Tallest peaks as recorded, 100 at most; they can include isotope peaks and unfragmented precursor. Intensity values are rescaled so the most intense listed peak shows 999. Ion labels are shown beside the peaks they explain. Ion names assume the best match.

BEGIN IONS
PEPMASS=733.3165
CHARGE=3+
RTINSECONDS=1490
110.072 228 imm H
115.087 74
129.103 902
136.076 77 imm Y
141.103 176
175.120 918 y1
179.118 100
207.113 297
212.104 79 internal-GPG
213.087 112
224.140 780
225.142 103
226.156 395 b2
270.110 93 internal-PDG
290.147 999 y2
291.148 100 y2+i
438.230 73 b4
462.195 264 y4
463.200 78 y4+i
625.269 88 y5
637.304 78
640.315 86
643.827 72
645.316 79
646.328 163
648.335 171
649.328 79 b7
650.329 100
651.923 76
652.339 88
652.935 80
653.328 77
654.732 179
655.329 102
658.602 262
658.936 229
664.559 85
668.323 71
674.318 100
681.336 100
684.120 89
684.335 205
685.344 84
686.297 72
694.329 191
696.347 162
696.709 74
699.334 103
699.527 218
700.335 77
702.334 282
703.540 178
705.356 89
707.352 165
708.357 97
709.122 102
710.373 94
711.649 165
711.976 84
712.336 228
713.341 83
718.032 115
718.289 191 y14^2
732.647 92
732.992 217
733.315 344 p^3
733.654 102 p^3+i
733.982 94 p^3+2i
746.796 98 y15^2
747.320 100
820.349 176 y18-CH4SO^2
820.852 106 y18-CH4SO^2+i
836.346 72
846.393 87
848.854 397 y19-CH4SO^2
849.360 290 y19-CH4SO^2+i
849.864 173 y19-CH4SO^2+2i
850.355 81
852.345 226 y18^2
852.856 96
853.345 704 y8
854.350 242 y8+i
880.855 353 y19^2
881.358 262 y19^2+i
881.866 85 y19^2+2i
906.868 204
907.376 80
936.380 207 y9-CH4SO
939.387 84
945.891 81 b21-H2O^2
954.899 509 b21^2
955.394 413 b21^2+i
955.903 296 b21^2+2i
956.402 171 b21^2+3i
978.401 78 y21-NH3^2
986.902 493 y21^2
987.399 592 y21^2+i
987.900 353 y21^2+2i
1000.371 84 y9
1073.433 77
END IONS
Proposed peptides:
1) PKPDGPGGGPGGSHM[+15.9949]GGNYGDDR 99%
Molecular formula: C89H132N30O34S | Calculated monoisotopic mass: 2196.9243 Da | Precursor error: +1.5 ppm | Backbone bonds with an ion: 12 of 22 | Source protein: RNA-binding protein FUS (FUS, P35637) | Species: Homo sapiens | Observed mass: 2196.928 Da | Residues whose order the peaks leave open: P1-K2, P3-D4, P6-G7, P10-H14, G16-N18, G20-D21

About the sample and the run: The sample comes from Homo sapiens. Ions fragmented via HCD.